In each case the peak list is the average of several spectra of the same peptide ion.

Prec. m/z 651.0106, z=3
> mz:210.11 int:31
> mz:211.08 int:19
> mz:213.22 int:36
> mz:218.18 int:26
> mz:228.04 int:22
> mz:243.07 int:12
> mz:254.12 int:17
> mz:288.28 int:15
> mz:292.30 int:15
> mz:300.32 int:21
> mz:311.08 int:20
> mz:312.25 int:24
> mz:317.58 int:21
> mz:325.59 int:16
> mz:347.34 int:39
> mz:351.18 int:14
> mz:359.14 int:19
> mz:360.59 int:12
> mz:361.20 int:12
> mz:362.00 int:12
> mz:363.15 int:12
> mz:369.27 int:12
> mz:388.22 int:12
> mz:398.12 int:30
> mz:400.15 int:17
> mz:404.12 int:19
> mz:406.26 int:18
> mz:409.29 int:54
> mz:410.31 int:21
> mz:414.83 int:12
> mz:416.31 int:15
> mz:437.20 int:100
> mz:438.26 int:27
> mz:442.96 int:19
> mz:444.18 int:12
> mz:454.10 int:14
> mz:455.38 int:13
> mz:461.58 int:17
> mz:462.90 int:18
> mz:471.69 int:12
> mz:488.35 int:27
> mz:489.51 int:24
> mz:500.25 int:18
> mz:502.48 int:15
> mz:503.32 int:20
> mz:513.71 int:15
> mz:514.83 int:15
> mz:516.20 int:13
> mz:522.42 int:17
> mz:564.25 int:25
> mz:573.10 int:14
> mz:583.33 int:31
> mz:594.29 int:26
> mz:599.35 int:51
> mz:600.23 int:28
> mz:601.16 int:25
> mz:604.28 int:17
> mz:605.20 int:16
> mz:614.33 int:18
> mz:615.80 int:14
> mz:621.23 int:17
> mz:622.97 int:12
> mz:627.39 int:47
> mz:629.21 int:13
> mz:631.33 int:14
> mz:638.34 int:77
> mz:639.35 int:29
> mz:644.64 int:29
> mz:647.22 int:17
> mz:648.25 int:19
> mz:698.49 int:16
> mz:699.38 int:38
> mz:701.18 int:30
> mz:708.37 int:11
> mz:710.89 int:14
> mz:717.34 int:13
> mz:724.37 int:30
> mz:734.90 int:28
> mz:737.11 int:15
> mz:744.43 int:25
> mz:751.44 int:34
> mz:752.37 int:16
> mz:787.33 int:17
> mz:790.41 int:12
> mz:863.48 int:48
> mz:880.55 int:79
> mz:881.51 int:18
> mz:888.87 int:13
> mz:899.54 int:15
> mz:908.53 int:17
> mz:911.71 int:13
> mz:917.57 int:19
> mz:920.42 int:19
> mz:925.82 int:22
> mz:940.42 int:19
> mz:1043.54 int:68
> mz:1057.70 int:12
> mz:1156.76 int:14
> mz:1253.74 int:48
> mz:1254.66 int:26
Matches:
- LVVSAEVPLYEIYQGDR, very strong, 99%
PTMs: none; Matched intensity: 31%; Cleavages seen: 10 of 16; Protein: Cell division protein ZapE (zapE, P64612); Protein positions: 331-347; Taxon: Escherichia coli; Order taken from the database: L1-V2, S4-E6, Y13-Q14, G15-R17
Peak annotations:
b2	213.22
b3	312.25
y3	347.34
b8 2+	398.12
y8 2+	522.42
b6	599.35
y10 2+	627.39
y5	638.34
y5 M+1	639.35
b7	698.49
y6	751.44
y6 M+1	752.37
y7-NH3	863.48
y7	880.55
y7 M+1	881.51
b9	908.53
y8	1043.54
y10	1253.74
y10 M+1	1254.66

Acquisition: Derived from Escherichia coli. Fragmentation: HCD. Fragments were measured at unit resolution, so match them within 0.5 m/z.